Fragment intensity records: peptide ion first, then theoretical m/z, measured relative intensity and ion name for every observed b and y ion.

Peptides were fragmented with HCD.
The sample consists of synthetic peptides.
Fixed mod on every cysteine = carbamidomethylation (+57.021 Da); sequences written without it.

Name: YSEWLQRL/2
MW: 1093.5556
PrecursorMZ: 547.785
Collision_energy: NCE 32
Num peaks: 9
132.1019 21 y1
251.1026 42 b2
288.2030 17 y2
380.1452 13 b3
416.2616 43 y3
529.3456 59 y4
715.4250 91 y5
844.4676 100 y6
963.4683 8 b7

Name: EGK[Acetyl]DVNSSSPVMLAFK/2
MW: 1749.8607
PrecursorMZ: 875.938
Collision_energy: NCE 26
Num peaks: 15
147.1128 16 y1
294.1812 26 y2
357.1768 21 b3
365.2183 33 y3
472.2038 15 b4
478.3024 21 y4
571.2722 12 b5
609.3429 12 y5
805.4641 24 y7
892.4961 22 y8
979.5281 31 y9
1066.5602 40 y10
1180.6030 100 y11
1279.6715 20 y12
1394.6985 29 y13

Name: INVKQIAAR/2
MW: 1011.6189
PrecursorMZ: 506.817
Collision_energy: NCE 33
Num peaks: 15
175.1190 26 y1
228.1343 100 b2
246.1561 6 y2
317.1932 19 y3
327.2027 14 b3
343.7190 23 y6^2
393.2532 21 y7^2
430.2773 37 y4
450.2747 62 y8^2
558.3358 94 y5
583.3562 7 b5
686.4308 89 y6
696.4403 3 b6
785.4992 43 y7
899.5421 11 y8

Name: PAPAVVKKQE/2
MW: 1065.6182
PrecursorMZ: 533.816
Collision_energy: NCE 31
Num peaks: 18
148.0604 2 y1
169.0972 20 b2
276.1190 2 y2
337.1870 2 b4
365.7265 2 y6^2
401.2451 3 y7^2
404.2140 5 y3
436.2554 2 b5
449.7715 100 y8^2
460.2898 1 b9^2
485.2900 10 y9^2
532.3090 6 y4
535.3239 1 b6
631.3774 8 y5
730.4457 8 y6
801.4828 6 y7
898.5356 16 y8
969.5728 2 y9

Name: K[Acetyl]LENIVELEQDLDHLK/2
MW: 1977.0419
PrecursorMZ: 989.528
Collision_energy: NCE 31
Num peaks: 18
260.1969 6 y2
284.1969 65 b2
397.2558 30 y3
413.2395 41 b3
512.2827 17 y4
527.2824 40 b4
625.3668 23 y5
640.3665 62 b5
739.4349 9 b6
740.3937 7 y6
868.4523 23 y7
997.4949 33 y8
1110.5790 46 y9
1239.6216 72 y10
1338.6899 100 y11
1451.7740 20 y12
1565.8170 21 y13
1694.8595 18 y14

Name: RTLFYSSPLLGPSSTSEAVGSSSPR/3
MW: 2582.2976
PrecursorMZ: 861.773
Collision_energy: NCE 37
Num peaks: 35
175.1190 11 y1
258.1561 2 b2
272.1717 22 y2
341.1896 6 b5^2
345.1825 2 y7^2
359.2037 14 y3
371.2401 5 b3
428.2216 2 b7^2
446.2358 14 y4
518.3085 25 b4
533.2678 21 y5
539.2622 2 y11^2
590.2892 100 y6
618.3428 1 b11^2
674.8206 5 y14^2
681.3719 14 b5
689.3577 46 y7
703.3313 2 y15^2
760.3948 54 y8
768.4039 10 b6
855.4359 45 b7
889.4374 29 y9
952.4887 3 b8
976.4694 50 y10
1033.5055 2 y21^2
1065.5728 57 b9
1077.5171 28 y11
1164.5491 25 y12
1178.6569 39 b10
1235.6783 41 b11
1251.5812 16 y13
1348.6339 25 y14
1405.6554 32 y15
1419.7631 2 b13
1518.7395 4 y16

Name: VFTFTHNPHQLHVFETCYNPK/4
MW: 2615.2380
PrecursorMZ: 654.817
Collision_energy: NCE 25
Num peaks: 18
147.1128 5 y1
244.1656 7 y2
247.1441 14 b2
569.2914 7 b14^3
612.3057 7 b15^3
674.3197 5 y16^3
708.0023 9 y17^3
730.3651 12 b12^2
757.0251 16 y18^3
768.3692 2 y12^2
779.8993 5 b13^2
782.3502 7 y6
790.7076 100 y19^3
839.7305 30 y20^3
885.4250 9 y14^2
911.3928 7 y7
942.4465 5 y15^2
1058.4612 7 y8

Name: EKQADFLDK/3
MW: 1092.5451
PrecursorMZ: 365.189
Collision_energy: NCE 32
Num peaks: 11
147.1128 61 y1
188.1155 2 y3^2
258.1448 4 b2
261.6497 3 y4^2
262.1397 100 y2
375.2238 46 y3
386.2034 7 b3
457.2405 2 b4
522.2922 21 y4
572.2675 3 b5
637.3192 5 y5

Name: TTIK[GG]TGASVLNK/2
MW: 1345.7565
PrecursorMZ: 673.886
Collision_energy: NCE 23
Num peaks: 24
147.1128 9 y1
203.1026 14 b2
261.1557 22 y2
316.1867 5 b3
374.2398 19 y3
473.3082 7 y4
516.2958 37 y9^2
558.3246 40 b4
560.3402 15 y5
572.8379 100 y10^2
600.8328 1 b11^2
623.3617 13 y11^2
631.3774 8 y6
659.3723 21 b5
688.3988 47 y7
716.3937 3 b6
787.4308 8 b7
789.4465 86 y8
874.4629 4 b8
973.5313 10 b9
1031.5844 41 y9
1086.6154 14 b10
1144.6685 12 y10
1200.6583 7 b11